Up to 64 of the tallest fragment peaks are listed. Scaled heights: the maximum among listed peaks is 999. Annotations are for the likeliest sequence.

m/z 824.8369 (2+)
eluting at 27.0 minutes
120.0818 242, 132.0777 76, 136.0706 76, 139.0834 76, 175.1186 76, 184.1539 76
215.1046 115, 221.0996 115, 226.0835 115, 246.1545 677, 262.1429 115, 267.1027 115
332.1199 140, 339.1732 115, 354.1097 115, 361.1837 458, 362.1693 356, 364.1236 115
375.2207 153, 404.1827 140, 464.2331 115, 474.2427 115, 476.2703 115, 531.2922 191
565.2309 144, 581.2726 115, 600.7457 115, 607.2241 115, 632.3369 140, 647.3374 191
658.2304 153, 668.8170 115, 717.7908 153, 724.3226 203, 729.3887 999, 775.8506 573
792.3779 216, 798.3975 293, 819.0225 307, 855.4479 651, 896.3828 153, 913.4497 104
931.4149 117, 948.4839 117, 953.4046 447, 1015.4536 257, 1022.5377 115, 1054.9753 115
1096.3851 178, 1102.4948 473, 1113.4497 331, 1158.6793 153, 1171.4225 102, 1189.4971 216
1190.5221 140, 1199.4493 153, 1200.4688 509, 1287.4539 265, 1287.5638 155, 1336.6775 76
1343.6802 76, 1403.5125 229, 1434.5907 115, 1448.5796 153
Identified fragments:
729.3887 → y7
246.1545 → y2
855.4479 → y9-H3PO4
775.8506 → precursor-H3PO4 2+
1200.4688 → y11
1102.4948 → y11-H3PO4
361.1837 → y3
953.4046 → y9
362.1693 → b3
1113.4497 → y10
798.3975 → y8-H3PO4
1015.4536 → y10-H3PO4
120.0818 → Imm-F
1403.5125 → b13
531.2922 → y5
717.7908 → y13 2+
896.3828 → y8
632.3369 → y6
1190.5221 → b12-H3PO4
215.1046 → b2
600.7457 → y11 2+
1434.5907 → y13
175.1186 → y1
Peptide: VDFSSC[+57.0215]GS[+79.9663]PTGLDAR, probability 0.99
Mods: carbamidomethylation on C6 and phosphorylation on S8 | Elemental formula: C64H102N19O28PS | Matched intensity: 58% | Bonds covered: 12 of 14 | Order taken from the database: V1-D2, G11-L12

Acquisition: Conditions of this sample: organism: Hordeum vulgare; strain: Golden Promise; material: embryo; extract: phosphopeptide enrichment (HAMMOC, titania). Protein cleavage by trypsin. The spectra were recorded on TripleTOF 5600.